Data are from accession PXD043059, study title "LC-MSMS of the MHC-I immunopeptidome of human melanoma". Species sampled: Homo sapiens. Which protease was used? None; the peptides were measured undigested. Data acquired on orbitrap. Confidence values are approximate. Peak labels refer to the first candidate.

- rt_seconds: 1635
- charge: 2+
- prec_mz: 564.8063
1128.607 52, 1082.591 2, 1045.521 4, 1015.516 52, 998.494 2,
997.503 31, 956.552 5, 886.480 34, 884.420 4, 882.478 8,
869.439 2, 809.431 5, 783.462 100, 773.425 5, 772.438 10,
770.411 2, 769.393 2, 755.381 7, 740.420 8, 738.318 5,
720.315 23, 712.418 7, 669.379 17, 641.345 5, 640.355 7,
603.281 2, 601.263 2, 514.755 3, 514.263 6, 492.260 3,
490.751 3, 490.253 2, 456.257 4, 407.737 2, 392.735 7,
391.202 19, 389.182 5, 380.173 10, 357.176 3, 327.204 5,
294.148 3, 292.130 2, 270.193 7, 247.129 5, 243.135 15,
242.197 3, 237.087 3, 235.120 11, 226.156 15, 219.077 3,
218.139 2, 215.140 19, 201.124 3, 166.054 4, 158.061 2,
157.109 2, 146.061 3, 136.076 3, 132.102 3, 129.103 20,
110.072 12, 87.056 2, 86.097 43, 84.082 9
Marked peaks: y1 (132.10), y2 (247.13), y7 (772.44), y8 (886.48), y9 (1015.52), b2 (243.14), b3 (357.18), b8 (882.48), b9 (997.50), y8-17 (869.44), y9-17 (998.49), b9-18(2+) (490.25), a2 (215.14), prec (1128.61), imm K-17 (84.08), imm L/I (86.10), imm N (87.06)
Assignment: IENPRGSKDI (0.99)
Modifications: none
Monoisotopic mass: 1127.5935 Da
Mass error: +4.0 ppm
Source protein: Integrin beta-1 (ITGB1, P05556)
Protein positions: 80-89
Organism: Homo sapiens
Order not fixed by the main ion series: P4-K8